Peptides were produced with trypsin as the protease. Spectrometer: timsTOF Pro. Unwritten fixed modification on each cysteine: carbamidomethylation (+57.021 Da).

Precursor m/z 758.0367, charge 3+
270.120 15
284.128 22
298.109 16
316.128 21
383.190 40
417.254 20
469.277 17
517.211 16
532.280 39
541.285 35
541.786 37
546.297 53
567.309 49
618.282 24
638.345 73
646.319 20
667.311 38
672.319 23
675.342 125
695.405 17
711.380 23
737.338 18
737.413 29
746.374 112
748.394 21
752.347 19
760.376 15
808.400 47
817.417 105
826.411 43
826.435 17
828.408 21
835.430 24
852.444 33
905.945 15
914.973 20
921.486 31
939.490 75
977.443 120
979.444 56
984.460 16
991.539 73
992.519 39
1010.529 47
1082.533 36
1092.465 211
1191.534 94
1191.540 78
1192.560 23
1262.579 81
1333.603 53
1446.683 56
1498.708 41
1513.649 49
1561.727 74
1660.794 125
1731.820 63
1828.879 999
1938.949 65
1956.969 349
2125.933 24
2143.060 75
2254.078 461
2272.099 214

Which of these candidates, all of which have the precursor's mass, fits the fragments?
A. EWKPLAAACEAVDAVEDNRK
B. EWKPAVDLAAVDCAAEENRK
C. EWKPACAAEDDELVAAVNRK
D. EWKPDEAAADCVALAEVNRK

The answer is B, EWKPAVDLAAVDCAAEENRK. Series b and y, matched ions: 8 for A, 24 for B, 8 for C and 7 for D.

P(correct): 99%
Matched peaks:
ion	m/z
y3	417.254
y4	546.297
y5	675.342
y6	746.374
y7	817.417
y8	977.443
y9	1092.465
y10	1191.540
y11	1262.579
y12	1333.603
y12^2	667.311
y13	1446.683
y14	1561.727
y15	1660.794
y16	1731.820
y17	1828.879
y18	1956.969
y19	2143.060
b2	316.128
b4	541.285
b6	711.380
b7	826.411
b8	939.490
b9	1010.529
y17-H2O^2	905.945
y18-H2O	1938.949
b7-H2O	808.400
b8-H2O	921.486
b9-H2O	992.519
b10-H2O^2	532.280
parent	2272.099
int. PAVD	383.190
int. PAVDLA	567.309